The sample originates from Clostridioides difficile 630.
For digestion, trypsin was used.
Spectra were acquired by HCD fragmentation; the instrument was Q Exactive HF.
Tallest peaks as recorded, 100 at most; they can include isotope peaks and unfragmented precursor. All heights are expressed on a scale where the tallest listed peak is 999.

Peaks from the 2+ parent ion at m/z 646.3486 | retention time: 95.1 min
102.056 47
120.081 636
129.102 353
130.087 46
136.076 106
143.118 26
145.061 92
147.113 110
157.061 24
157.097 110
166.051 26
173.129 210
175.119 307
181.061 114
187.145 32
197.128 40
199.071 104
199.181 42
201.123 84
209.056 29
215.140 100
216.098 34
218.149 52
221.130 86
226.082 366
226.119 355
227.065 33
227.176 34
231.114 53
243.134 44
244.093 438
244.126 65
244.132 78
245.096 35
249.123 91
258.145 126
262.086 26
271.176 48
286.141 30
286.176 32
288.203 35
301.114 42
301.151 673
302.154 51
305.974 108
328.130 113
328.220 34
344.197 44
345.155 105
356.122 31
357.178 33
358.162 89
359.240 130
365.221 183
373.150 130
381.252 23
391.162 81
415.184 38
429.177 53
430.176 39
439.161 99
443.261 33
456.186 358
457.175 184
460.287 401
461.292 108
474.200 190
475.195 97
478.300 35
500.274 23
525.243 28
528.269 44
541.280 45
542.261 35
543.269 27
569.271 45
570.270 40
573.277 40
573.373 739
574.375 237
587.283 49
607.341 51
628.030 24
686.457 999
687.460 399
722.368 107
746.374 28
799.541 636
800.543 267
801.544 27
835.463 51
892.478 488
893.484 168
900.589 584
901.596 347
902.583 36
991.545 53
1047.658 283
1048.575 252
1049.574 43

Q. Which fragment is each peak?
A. 147.113 y1, 218.149 y2, 365.221 y3, 478.300 y4, 607.341 y5, 722.368 y6, 835.463 y7, 892.478 y8, 991.545 y9, 1048.575 y10, 145.061 b1, 244.132 b2, 301.151 b3, 129.102 y1-H2O, 130.087 y1-NH3, 201.123 y2-NH3, 226.119 b2-H2O, 286.141 internal-GLD, 358.162 internal-LDE, 415.184 internal-GLDE, 102.056 immonium E, 120.081 immonium F, 302.154 b3 M+1, 893.484 y8 M+1, 1049.574 y10 M+1

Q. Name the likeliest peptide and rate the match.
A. [+43.0058]-TVGVGLDELFAK
Confidence: 90%
Alternative assignments: none